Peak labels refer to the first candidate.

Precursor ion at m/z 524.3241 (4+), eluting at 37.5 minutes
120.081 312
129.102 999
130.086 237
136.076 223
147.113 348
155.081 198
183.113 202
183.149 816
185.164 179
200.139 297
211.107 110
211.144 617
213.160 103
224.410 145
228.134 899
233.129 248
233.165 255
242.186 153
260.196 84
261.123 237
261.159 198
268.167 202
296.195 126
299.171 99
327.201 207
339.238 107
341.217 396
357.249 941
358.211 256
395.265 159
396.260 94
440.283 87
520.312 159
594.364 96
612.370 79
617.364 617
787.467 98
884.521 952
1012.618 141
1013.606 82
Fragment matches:
ion	m/z
imm(F)	120.08
y_1-18	129.10
y_1-17	130.09
imm(Y)	136.08
y_1	147.11
internal PG	155.08
internal PL-28	183.15
internal LV-28	185.16
a_2	200.14
b_2-17	211.11
internal PL	211.14
internal LV	213.16
b_2	228.13
internal PY-28	233.13
internal LF-28	233.17
y_2-18	242.19
y_2	260.20
internal PY	261.12
internal LF	261.16
internal PGI	268.17
internal NLV	327.20
y_3-18	339.24
b_3	341.22
y_3	357.25
internal PLF	358.21
internal LKPG	396.26
b_4	440.28
y_4	520.31
b_6-18	594.36
b_6	612.37
y_5	617.36
y_7	787.47
y_8	884.52
y_9	1012.62
Leading candidate: LNLVATPLFLKPGIPYPIK [99%]
PTMs: none; Chemical formula: C104H168N22O23; Error: +1.0 ppm; Matched intensity: 93%; Cleavages seen: 12 of 18; Protein match: Complement C5 (C5, P01031); Position in protein: 354-372; Taxon: Homo sapiens

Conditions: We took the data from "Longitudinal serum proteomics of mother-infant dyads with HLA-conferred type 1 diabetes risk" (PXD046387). Species sampled: Homo sapiens. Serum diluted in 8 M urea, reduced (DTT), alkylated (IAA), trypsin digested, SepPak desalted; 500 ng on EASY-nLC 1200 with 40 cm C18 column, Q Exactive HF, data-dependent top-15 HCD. Sample details: material: serum; clinical group: HLA-conferred type 1 diabetes risk; time: time of delivery. Digestion of the proteins employed trypsin. Instrument and fragmentation method: Q Exactive HF, HCD.